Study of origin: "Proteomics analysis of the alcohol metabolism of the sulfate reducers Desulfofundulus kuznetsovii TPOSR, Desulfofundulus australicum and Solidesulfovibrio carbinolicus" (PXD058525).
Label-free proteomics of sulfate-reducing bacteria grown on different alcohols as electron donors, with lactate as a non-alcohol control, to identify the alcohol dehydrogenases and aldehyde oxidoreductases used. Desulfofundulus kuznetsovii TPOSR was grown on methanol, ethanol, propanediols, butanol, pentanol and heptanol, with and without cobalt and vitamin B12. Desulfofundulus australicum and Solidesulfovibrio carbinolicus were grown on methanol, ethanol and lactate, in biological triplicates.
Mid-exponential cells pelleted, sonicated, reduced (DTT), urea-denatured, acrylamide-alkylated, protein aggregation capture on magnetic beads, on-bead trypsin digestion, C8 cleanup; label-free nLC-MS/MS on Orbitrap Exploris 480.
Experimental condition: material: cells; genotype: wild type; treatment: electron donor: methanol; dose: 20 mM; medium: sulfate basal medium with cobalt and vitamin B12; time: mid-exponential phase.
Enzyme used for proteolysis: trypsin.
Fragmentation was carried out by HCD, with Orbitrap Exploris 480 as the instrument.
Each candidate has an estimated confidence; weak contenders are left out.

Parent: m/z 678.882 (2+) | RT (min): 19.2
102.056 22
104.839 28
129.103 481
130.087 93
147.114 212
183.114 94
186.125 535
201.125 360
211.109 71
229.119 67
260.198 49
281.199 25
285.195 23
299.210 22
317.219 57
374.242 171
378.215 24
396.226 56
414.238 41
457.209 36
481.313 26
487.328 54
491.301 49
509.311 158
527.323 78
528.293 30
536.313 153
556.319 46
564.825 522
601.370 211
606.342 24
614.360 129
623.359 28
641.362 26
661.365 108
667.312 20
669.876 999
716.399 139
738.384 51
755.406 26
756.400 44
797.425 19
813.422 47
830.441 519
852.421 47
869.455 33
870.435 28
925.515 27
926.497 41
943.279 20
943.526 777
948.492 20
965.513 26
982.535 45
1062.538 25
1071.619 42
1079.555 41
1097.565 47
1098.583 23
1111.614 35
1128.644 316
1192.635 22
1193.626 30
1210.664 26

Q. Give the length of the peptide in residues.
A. Length: 13 residues.

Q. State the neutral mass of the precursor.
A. Neutral mass: 1355.749 Da; formula: (m/z − 1.00728) × 2.

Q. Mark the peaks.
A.
147.114: y1+
260.198: y2+
317.219: y3+
374.242: y4+
487.328: y5+
601.370: y6+
716.399: y7+
830.441: y8+
943.526: y9+
1071.619: y10+
536.313: y10++
1128.644: y11+
564.825: y11++
614.360: y12++
229.119: b2+
414.238: b4+
527.323: b5+
641.362: b6+
756.400: b7+
870.435: b8+
1097.565: b11+
129.103: y1-H2O+
130.087: y1-NH3+
299.210: y3-H2O+
813.422: y8-NH3+
925.515: y9-H2O+
926.497: y9-NH3+
1111.614: y11-NH3+
556.319: y11-NH3++
211.109: b2-H2O+
396.226: b4-H2O+
509.311: b5-H2O+
623.359: b6-H2O+
738.384: b7-H2O+
852.421: b8-H2O+
965.513: b9-H2O+
1079.555: b11-H2O+
1192.635: b12-H2O+
1193.626: b12-NH3+
102.056: a1+
201.125: a2+
669.876: precursor-H2O++
186.125: int(GK)
285.195: int(VGK)
457.209: int(LNDN)

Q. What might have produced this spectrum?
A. EVGKLNDNLGGIK
Estimated confidence: 99%

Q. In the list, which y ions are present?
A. y1, y2, y3, y4, y5, y6, y7, y8, y9, y10, y11 and y12.

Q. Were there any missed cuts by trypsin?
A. Missed cleavage count: 1; located after K4.

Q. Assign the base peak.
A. m/z 669.876 corresponds to precursor-H2O++, i.e. the whole peptide after loss of water.